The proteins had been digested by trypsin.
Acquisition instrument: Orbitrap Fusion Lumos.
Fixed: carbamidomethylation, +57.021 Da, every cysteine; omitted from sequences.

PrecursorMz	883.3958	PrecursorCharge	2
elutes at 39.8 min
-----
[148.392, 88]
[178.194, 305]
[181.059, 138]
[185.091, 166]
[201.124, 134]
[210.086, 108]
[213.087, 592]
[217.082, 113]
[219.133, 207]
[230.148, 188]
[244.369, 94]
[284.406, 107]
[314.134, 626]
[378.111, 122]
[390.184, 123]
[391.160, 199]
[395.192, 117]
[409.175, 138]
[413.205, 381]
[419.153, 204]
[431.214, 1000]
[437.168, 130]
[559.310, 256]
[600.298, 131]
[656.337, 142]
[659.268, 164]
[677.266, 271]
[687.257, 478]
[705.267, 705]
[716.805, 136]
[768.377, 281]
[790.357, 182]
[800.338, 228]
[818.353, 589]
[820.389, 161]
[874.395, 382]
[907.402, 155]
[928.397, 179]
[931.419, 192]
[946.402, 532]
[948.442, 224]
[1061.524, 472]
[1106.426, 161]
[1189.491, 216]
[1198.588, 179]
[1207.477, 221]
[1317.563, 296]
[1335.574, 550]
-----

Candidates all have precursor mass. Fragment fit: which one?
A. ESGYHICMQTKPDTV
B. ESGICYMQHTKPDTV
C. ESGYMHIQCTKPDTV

Candidate C: ESGYMHIQCTKPDTV.

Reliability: 99%
Ions assigned: 185.091 int PD-CO, 201.124 y2-H2O, 213.087 int PD, 217.082 b2, 219.133 y2, 230.148 int TK, 314.134 int PDT, 413.205 y4-H2O, 419.153 b4-H2O, 431.214 y4, 437.168 b4, 559.310 y5, 677.266 a6, 687.257 b6-H2O, 705.267 b6, 790.357 a7, 800.338 b7-H2O, 818.353 b7, 820.389 y7, 874.395 precursor-H2O++, 928.397 b8-H2O, 931.419 y8-NH3, 946.402 b8, 948.442 y8, 1061.524 y9, 1106.426 b9, 1189.491 b10-H2O, 1198.588 y10, 1207.477 b10, 1317.563 b11-H2O, 1335.574 b11